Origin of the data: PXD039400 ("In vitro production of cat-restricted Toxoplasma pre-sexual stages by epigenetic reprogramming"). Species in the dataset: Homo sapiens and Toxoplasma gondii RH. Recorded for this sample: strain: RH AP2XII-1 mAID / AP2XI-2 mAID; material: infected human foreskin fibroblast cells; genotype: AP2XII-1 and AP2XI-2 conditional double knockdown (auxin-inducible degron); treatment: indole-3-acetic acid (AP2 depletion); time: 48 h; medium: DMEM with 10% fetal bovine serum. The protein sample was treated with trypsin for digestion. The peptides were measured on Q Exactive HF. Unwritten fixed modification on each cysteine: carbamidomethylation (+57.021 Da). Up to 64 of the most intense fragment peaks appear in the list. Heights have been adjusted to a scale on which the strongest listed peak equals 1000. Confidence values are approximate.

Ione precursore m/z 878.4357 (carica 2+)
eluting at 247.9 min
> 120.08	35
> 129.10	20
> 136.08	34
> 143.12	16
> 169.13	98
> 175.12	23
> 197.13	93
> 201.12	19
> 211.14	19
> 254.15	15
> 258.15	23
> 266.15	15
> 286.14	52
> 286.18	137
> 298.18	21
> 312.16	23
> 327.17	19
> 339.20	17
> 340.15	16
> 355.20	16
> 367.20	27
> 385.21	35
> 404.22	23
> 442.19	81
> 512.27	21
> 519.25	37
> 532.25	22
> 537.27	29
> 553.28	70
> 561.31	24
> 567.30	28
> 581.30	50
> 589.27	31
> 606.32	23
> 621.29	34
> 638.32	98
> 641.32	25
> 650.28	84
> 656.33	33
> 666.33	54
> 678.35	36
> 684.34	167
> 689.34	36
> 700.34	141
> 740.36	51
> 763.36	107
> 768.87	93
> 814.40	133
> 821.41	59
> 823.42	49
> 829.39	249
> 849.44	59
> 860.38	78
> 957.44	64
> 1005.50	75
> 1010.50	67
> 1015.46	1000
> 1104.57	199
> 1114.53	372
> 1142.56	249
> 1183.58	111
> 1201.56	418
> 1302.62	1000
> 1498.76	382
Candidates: {"GISPVTSVWEFSGSFR": "probable"}
Modifications: none
Precursor mass error: -3.4 ppm
Intensity explained: 60%
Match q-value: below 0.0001
Observed mass: 1754.857 Da
Peak labels: y11 (1302.62); y8 (1015.46); y10 (1201.56); y13 (1498.76); y9 (1114.53); y7 (829.39); y6 (700.34); int. PV-CO (169.13); int. PV (197.13); y5 (553.28); imm. F (120.08); int. SPVT (385.21); b3 (258.15); y1 (175.12); int. ISP (298.18); int. IS (201.12); b4 (355.20); a2 (143.12)